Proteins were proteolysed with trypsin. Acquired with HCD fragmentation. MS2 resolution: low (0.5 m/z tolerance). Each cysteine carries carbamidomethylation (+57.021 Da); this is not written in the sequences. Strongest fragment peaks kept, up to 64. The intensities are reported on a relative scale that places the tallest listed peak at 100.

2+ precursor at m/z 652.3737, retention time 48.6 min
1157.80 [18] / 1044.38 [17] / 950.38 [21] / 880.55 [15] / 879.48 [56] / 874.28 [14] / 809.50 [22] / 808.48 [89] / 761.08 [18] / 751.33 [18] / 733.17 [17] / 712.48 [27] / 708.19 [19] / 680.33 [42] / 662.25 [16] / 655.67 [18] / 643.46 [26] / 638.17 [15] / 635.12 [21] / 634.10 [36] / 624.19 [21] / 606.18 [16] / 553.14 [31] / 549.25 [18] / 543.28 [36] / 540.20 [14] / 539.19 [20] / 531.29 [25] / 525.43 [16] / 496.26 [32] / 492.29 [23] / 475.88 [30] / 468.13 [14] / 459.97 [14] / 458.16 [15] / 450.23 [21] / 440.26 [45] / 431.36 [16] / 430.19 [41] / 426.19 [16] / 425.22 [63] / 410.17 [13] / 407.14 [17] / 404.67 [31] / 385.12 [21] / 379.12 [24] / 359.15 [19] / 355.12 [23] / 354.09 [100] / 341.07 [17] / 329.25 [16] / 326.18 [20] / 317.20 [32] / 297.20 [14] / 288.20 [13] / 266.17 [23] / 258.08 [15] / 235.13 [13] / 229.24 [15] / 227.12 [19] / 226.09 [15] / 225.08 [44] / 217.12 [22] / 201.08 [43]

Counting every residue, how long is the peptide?
It contains 12 residues.

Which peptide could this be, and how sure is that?
KANPNVSYLGLK
Confidence: confident

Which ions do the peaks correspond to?
- b3-17, 297.20
- y3, 317.20
- y4, 430.19
- y4 iso1, 431.36
- y9^2, 496.26
- b5, 525.43
- y10^2, 553.14
- b6-18, 606.18
- b6, 624.19
- parent-18^2, 643.46
- y6, 680.33
- b8, 874.28
- b10, 1044.38